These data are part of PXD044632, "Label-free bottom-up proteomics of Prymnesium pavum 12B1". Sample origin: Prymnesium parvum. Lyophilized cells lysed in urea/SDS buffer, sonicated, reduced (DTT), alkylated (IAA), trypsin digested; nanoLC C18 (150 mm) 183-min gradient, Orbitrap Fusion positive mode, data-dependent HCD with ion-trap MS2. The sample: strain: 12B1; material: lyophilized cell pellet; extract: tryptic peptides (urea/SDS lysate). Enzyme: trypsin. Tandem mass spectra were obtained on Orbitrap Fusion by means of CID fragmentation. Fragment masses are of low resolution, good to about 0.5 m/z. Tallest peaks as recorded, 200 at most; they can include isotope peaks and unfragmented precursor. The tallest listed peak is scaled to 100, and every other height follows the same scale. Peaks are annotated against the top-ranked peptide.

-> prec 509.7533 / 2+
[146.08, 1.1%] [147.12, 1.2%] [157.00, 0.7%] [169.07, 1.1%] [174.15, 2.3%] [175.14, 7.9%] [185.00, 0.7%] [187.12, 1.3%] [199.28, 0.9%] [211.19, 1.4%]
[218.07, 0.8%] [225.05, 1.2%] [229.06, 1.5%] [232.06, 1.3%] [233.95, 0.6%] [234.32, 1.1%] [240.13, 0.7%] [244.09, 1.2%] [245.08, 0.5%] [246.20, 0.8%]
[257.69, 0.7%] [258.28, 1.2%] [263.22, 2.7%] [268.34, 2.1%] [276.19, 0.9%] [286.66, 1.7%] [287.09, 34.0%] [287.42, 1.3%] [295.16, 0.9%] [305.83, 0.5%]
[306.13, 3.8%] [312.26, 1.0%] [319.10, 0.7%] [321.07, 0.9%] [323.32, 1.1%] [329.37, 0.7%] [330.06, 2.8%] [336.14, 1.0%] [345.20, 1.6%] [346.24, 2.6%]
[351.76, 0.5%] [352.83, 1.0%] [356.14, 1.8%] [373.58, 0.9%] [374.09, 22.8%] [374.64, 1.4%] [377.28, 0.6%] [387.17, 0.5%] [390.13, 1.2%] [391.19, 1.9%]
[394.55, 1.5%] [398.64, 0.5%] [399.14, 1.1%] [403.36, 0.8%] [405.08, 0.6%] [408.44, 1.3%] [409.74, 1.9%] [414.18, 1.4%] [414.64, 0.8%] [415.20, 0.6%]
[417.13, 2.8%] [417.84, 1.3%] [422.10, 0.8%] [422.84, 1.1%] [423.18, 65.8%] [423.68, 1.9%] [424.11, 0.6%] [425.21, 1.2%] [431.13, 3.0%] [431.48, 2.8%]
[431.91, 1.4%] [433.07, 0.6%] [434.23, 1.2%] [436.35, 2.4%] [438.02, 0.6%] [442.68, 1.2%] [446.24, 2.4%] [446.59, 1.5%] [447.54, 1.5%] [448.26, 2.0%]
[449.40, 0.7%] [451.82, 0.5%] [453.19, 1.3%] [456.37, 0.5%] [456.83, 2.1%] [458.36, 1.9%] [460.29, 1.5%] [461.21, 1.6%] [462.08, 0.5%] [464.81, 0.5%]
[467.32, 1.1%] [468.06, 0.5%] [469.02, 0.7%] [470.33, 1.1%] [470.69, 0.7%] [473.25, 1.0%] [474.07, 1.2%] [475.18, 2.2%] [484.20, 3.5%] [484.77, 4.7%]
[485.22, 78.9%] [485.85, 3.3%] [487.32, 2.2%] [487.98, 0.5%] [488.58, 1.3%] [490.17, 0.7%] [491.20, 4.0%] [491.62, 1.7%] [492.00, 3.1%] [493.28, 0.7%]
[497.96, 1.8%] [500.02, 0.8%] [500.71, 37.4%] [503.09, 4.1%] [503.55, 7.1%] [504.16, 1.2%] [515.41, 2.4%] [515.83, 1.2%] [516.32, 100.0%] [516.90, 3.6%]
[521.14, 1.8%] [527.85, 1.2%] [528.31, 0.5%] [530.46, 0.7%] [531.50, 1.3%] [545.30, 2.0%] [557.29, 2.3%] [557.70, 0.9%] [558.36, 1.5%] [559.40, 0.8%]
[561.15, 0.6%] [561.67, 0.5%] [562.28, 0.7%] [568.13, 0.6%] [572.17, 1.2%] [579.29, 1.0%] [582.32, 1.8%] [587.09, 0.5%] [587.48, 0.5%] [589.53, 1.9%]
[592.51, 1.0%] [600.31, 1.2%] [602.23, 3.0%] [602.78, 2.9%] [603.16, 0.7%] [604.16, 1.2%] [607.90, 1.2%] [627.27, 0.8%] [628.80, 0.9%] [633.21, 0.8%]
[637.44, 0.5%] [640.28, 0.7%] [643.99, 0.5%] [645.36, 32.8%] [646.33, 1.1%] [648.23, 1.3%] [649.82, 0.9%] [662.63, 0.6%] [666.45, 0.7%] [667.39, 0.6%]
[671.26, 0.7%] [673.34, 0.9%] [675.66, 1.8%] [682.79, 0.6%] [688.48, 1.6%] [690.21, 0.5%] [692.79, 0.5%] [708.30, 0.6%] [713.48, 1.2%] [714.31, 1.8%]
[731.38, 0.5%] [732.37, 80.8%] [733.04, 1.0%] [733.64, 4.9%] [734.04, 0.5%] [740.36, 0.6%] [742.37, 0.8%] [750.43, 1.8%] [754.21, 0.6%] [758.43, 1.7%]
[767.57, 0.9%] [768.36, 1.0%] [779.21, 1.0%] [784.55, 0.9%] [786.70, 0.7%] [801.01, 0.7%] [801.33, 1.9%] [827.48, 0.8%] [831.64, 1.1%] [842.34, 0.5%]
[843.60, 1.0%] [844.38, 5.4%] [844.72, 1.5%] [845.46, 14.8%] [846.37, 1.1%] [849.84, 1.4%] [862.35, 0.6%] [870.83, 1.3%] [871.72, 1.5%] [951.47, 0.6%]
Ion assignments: 175.14: y1 +R | 306.13: y2 +M | 516.32: y4 +PL | 645.36: y5 +E | 732.37: y6 +S | 845.46: y7 +L | 423.18: y7++ | 174.15: b1 +[Acetyl]-M | 287.09: b2 +L | 374.09: b3 +S | 503.09: b4 +E | 844.38: b7 +PLM | 485.22: b4-H2O | 346.24: a3 | 475.18: a4 | 500.71: precursor-H2O++ | 646.33: y5 M+1 | 846.37: y7 M+1
Top hit: [Acetyl]-MLSEPLMR [99%]
Modified residues: acetylation on the N-terminus | Formula: C43H75N11O13S2 | Error: -6.5 ppm | Bonds covered: 6 of 7 | Measured neutral mass: 1017.492 Da | Residues whose order the peaks leave open: P5-L6